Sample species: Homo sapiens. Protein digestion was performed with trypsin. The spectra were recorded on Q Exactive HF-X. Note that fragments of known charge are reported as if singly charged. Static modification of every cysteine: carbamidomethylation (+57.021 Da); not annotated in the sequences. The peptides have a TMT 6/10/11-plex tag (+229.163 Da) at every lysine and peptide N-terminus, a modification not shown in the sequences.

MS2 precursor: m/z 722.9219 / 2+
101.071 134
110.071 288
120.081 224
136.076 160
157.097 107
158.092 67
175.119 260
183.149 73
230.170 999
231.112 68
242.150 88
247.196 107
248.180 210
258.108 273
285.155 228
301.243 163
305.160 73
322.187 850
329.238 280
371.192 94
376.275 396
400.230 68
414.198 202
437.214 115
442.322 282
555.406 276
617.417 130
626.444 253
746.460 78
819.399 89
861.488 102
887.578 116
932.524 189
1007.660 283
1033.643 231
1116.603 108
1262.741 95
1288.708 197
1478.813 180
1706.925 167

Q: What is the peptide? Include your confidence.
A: VLLAPLGDDFR, 99%

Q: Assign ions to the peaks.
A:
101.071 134 none
110.071 288 none
120.081 224 immonium F
136.076 160 none
157.097 107 none
158.092 67 y1-NH3
175.119 260 y1
183.149 73 none
230.170 999 intact tag
231.112 68 none
242.150 88 none
247.196 107 none
248.180 210 none
258.108 273 none
285.155 228 none
301.243 163 a1
305.160 73 y2-NH3
322.187 850 y2
329.238 280 b1
371.192 94 none
376.275 396 none
400.230 68 none
414.198 202 none
437.214 115 y3
442.322 282 b2
555.406 276 b3
617.417 130 none
626.444 253 b4
746.460 78 none
819.399 89 y7
861.488 102 none
887.578 116 none
932.524 189 none
1007.660 283 none
1033.643 231 none
1116.603 108 y10
1262.741 95 none
1288.708 197 none
1478.813 180 none
1706.925 167 none